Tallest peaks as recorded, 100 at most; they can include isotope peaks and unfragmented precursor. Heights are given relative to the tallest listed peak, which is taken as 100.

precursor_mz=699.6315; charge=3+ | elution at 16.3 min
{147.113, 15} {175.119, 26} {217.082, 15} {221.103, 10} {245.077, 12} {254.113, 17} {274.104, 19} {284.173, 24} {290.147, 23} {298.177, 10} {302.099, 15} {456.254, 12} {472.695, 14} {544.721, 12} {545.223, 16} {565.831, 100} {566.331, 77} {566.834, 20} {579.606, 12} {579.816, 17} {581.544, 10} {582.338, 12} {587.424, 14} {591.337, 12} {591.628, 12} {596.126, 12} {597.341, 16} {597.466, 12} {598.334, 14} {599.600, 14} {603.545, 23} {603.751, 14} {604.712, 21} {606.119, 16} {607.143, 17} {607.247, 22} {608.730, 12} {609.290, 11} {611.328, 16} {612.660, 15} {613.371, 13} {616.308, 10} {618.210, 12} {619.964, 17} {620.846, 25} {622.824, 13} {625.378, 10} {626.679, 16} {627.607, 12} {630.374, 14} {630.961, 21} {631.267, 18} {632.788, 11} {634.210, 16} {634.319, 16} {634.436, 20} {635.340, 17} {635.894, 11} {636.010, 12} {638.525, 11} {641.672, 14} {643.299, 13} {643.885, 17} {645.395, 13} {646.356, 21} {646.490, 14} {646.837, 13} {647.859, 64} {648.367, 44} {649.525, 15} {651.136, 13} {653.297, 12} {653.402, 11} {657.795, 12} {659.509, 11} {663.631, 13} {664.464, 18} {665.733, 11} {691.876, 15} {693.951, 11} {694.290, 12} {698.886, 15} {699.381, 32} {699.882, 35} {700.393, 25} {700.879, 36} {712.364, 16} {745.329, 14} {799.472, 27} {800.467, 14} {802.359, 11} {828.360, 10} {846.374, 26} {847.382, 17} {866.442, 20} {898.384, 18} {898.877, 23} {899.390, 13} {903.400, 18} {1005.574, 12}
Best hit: (cam)-DEYERHNSYTC(cam)EATHK
Probability correct: 20%
Competing matches: DE(cam)YERHNSYTC(cam)EATHK - 5%
Measured neutral mass: 2095.873 Da
Peak annotations (best match): 846.374 [y7], 284.173 [y2], 274.104 [a2], 898.384 [y14++], 847.382 [y7 13C], 302.099 [b2], 147.113 [y1], 745.329 [y6], 456.254 [y4], 694.290 [prec-NH3+++ 13C], 544.721 [b8++], 693.951 [prec-NH3+++], 828.360 [y7-H2O]

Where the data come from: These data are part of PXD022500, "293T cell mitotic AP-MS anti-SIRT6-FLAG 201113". This sample is of Homo sapiens origin. Sample conditions: strain: HEK293T; material: cells; treatment: paclitaxel (mitotic arrest); time: mitosis; medium: DMEM with 10% fetal bovine serum; extract: anti-FLAG immunoprecipitation, in-gel digest. The proteins had been digested by trypsin. Spectra were recorded on Q Exactive HF using HCD fragmentation.